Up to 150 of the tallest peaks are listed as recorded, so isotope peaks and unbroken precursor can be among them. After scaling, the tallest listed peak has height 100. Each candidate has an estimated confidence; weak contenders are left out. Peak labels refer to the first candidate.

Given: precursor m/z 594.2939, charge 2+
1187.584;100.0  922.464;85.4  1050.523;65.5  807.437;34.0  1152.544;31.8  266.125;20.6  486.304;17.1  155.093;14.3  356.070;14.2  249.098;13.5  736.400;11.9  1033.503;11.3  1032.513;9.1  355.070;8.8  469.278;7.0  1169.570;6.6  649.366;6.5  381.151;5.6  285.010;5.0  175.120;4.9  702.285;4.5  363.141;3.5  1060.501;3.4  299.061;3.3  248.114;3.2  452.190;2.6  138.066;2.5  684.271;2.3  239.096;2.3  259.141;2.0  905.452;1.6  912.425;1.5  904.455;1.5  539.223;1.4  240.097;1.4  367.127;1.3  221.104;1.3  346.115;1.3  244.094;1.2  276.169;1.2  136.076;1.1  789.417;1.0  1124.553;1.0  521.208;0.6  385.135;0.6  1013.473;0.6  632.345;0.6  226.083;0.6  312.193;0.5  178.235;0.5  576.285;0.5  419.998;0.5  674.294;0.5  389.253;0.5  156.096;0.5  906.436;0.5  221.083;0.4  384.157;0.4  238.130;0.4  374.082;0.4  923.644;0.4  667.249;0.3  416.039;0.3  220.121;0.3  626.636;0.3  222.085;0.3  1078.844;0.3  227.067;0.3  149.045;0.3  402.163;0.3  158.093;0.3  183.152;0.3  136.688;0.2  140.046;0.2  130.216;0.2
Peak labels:
  175.120 y1 +R
  276.169 y2 +T
  389.253 y3 +L
  486.304 y4 +P
  649.366 y5 +Y
  736.400 y6 +S
  807.437 y7 +A
  922.464 y8 +D
  1050.523 y9 +Q
  266.125 b2 +HQ
  381.151 b3 +D
  452.190 b4 +A
  539.223 b5 +S
  702.285 b6 +Y
  912.425 b8 +PL
  1013.473 b9 +T
  158.093 y1-NH3
  259.141 y2-NH3
  469.278 y4-NH3
  632.345 y5-NH3
  904.455 y8-H2O
  1032.513 y9-H2O
  1033.503 y9-NH3
  248.114 b2-H2O
  249.098 b2-NH3
  363.141 b3-H2O
  521.208 b5-H2O
  684.271 b6-H2O
  238.130 a2
  674.294 a6
  1187.584 p
  244.094 internal QD
  312.193 internal PLT
  402.163 internal QDAS
  136.076 imm. Y
  905.452 y8-H2O isotope
Potential peptides:
#1 HQDASYPLTR (confidence 0.99)
Modifications: none | Calculated monoisotopic mass: 1186.5731 Da | Explained intensity: 80% | Backbone bonds with an ion: 9 of 9 | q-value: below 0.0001 | Measured neutral mass: 1186.573 Da

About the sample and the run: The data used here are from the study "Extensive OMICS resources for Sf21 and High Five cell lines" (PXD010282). Organisms in this study: Spodoptera frugiperda and Trichoplusia ni. Sample conditions: strain: High Five; material: cells; extract: tryptic peptides, high pH reversed-phase prefractionated; method: MaxQuant Andromeda peak list, HCD FTMS. The peptides come from proteins digested with trypsin. Fragments with a clear isotope pattern were recalculated as singly charged ions.